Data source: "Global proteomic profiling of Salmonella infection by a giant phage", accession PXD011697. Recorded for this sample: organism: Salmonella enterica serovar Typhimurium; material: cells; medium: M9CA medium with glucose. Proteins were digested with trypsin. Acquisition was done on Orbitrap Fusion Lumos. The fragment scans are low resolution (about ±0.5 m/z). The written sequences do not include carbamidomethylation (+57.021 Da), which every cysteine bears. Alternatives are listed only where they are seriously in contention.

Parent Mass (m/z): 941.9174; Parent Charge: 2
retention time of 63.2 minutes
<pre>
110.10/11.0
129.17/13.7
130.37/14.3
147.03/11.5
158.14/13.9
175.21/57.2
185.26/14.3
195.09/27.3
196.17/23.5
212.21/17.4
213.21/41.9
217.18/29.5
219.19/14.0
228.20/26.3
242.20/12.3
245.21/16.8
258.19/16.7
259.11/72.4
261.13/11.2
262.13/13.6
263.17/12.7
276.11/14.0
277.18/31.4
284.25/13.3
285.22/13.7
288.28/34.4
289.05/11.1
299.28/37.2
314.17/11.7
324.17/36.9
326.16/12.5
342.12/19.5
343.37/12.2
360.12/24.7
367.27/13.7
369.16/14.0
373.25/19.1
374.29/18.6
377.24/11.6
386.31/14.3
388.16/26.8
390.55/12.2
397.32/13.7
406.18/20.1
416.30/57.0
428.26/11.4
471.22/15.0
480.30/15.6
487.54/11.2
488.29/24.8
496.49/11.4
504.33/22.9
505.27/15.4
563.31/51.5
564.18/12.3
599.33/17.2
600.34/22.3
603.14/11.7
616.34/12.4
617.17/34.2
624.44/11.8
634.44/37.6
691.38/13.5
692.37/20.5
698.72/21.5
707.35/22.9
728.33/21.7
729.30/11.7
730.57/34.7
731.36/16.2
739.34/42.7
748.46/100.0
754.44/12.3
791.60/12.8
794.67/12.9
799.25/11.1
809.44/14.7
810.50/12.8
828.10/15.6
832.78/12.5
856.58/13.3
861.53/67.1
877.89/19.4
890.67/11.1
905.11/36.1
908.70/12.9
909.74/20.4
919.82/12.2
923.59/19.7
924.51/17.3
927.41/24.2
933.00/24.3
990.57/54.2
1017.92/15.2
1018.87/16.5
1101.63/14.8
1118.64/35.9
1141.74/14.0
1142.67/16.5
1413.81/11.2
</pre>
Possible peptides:
1. EM(ox)EPDM(ox)QEINAFQLR | firm
Formula: C78H123N21O29S2; Precursor mass error: -1.8 ppm; Precursor neutral mass: 1881.820 Da; Order not fixed by the main ion series: E1-M2, P4-M6
What each peak is: y6 (748.46), b2-H2O (259.11), y7 (861.53), y1 (175.21), y3 (416.30), y8 (990.57), y4 (563.31), y12^2+ (739.34), y5 (634.44), y9 (1118.64), y12-H2O^2+ or y6-H2O (730.57), y2 (288.28), b2 (277.18), b3-H2O (388.16), prec-H2O^2+ (933.00), b5-H2O (600.34), b3 (406.18), y9-NH3 (1101.63), y1-NH3 (158.14), y4 isotope (564.18)